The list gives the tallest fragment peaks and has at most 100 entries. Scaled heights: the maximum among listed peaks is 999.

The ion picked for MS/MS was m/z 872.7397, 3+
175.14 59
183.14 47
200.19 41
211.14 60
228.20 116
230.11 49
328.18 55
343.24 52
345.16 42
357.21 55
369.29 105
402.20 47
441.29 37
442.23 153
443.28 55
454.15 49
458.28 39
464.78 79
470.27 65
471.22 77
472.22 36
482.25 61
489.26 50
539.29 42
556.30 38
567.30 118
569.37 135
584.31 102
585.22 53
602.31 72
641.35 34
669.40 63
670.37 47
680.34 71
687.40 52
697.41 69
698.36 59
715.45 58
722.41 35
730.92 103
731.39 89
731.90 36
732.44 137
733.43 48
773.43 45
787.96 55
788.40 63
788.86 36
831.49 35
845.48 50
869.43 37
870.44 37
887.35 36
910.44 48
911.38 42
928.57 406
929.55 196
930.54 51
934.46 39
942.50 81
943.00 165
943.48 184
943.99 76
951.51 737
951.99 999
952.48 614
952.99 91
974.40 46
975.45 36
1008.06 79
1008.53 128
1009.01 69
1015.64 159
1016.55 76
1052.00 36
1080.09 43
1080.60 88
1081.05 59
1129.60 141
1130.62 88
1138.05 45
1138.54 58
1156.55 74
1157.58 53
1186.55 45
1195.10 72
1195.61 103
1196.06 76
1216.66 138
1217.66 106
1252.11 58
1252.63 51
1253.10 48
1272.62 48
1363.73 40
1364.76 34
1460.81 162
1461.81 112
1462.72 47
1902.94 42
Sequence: INDDGSIPDDNPFSNSPVYSLGHR - 99%
Formula: C112H166N32O41
Explained intensity: 46%
Backbone bonds with an ion: 19 of 23
Source protein: Glucose sorbosone dehydrogenase (Nmar_1561, A9A5X9)
Location: 194-217
Precursor neutral mass: 2615.197 Da
Residues whose order the peaks leave open: G5-S6, P8-D10, G22-H23
Peak annotations: 175.14 = y1, 200.19 = a2, 211.14 = b2-NH3, 228.20 = b2, 343.24 = b3, 369.29 = y3, 441.29 = b4-NH3, 458.28 = b4, 482.25 = y4, 569.37 = y5, 584.31 = b6-H2O, 602.31 = b6, 687.40 = a7, 697.41 = b7-H2O, 730.92 = y13 2+, 732.44 = y6, 733.43 = y6 isotope, 787.96 = y14 2+, 831.49 = y7, 910.44 = b9-NH3, 928.57 = y8, 929.55 = y8 isotope, 942.50 = y17-H2O 2+, 951.51 = y17 2+, 1008.06 = y18 2+, 1015.64 = y9, 1016.55 = y9 isotope, 1080.09 = y20 2+, 1129.60 = y10, 1130.62 = y10 isotope, 1138.54 = b11-H2O, 1156.55 = b11, 1157.58 = b11 isotope, 1195.10 = y22 2+, 1216.66 = y11, 1217.66 = y11 isotope, 1252.11 = y23 2+, 1363.73 = y12, 1364.76 = y12 isotope, 1460.81 = y13, 1461.81 = y13 isotope

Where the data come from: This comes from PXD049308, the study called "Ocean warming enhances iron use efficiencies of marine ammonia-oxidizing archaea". Source species: Nitrosopumilus maritimus SCM1. The proteins underwent trypsin digestion. Spectra from Orbitrap Fusion. Fragments were measured at unit resolution, so match them within 0.5 m/z.